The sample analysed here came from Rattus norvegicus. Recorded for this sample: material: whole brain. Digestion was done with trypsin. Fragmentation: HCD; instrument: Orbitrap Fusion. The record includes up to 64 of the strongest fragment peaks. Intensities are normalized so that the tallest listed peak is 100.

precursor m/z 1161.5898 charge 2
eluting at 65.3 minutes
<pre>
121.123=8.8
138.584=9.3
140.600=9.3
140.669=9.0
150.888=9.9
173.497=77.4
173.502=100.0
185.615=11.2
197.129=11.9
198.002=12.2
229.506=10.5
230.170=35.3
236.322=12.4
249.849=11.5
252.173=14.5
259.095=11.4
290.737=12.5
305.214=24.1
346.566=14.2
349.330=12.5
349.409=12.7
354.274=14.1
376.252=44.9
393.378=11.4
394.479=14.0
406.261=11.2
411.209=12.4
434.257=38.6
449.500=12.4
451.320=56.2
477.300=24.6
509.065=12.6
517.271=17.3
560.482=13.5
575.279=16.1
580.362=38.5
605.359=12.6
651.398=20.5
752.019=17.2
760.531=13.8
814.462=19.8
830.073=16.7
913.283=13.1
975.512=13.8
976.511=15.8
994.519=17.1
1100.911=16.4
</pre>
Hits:
1. [+304.2071]-ATQTESAWAEEYAEK[+304.2071] 99%
Error: -0.9 ppm
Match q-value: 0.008
Protein's organism: Rattus norvegicus
Fragment annotation: 305.21 = cleaved tag | 376.25 = b1 | 451.32 = y1 | 477.30 = b2 | 580.36 = y2 | 605.36 = b3 | 651.40 = y3 | 814.46 = y4 | 975.51 = b7-H2O | 976.51 = b7-H2O isotope